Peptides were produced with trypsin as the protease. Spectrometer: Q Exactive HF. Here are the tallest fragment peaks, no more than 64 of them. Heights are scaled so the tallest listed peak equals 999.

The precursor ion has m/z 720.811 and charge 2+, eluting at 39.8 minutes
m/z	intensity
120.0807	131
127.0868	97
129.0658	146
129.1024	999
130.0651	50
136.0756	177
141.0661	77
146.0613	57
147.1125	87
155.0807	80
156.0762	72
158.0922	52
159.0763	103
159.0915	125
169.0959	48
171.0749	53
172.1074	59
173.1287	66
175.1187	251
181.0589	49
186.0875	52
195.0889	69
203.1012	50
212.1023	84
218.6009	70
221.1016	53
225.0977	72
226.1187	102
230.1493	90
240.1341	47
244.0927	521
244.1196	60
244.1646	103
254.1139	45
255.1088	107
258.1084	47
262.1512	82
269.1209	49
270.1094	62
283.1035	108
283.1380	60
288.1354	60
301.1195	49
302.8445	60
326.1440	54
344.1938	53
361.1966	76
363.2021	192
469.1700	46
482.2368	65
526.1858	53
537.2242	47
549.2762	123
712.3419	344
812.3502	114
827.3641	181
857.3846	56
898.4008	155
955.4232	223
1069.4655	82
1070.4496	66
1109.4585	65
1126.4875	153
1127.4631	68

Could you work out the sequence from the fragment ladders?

The precursor has m/z 720.811 and charge 2+, which gives a neutral mass of 1439.607 Da.

y ions, from the C-terminus, starting at water plus a proton (19.018):
y1 175.1187: +156.1009 = R
y2 262.1512: +87.0325 = S
y3 363.2021: +101.0509 = T
y4 549.2762: +186.0741 = W
y5 712.3419: +163.0657 = Y
y6 827.3641: +115.0222 = D
y7 898.4008: +71.0367 = A
y8 955.4232: +57.0224 = G
y9 1069.4655: +114.0423 = N
y10 1126.4875: +57.0220 = G
Taking the last y ion from MH+ leaves 314.13 = a gap that may be Q + W (this step gives no order)

Take a proton (1.007) as the start and read the b series from the N-terminus:
b(n) 129.0658: +128.0585 = a gap that may be Q, or A + G (this step gives no order)
b(n) 244.0927: +115.0269 = D

Given the precursor mass, the b ion at 244.0927 and the y ion at 1126.4875 break bonds that are 71.04 apart: A

Partial sequence: [128.0585 Da]DAGNGADYWTSR.

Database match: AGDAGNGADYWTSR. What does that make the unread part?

AG weighs 128.059, for the gap of 128.0585.
Whole peptide: calculated 1439.607 Da, measured 1439.607.

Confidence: 99%
Assigned peaks:
175.1187	y1
262.1512	y2
363.2021	y3
549.2762	y4
712.3419	y5
827.3641	y6
898.4008	y7
955.4232	y8
1069.4655	y9
1126.4875	y10
129.0658	b2
244.0927	b3
158.0922	y1-17
1109.4585	y10-17
469.1700	b6-17
526.1858	b7-17
288.1354	internal-WT
136.0756	imm(Y)
159.0915	imm(W)